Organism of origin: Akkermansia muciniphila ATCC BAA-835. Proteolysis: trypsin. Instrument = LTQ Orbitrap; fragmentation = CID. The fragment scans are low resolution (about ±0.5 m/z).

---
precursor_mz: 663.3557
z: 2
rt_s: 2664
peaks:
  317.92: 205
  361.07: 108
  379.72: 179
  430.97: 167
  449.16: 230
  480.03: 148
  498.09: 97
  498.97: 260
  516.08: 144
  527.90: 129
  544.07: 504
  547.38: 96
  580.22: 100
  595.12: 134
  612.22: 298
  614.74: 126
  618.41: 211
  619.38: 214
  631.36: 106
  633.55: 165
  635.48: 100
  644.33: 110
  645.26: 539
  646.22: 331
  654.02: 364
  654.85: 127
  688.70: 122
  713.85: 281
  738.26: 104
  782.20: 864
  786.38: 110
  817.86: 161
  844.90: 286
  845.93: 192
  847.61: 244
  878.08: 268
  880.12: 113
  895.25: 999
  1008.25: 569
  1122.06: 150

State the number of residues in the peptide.
Its length is 12 residues.

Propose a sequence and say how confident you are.
M(+15.99)GLLLGLYNMGK
P(correct): 0.99

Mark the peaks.
895.25 y8, 782.20 y7, 1008.25 y9, 544.07 b5, 654.02 precursor-H2O 2+, 612.22 y5, 449.16 y4, 317.92 b3, 430.97 b4 or y4-H2O, 516.08 a5, 595.12 y5-NH3

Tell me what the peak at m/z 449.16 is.
Peak m/z 449.16 -> y4: the last 4 residues (NMGK), charge 1+.

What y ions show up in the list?
y4, y5, y7, y8 and y9.

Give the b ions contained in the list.
b3 and b5.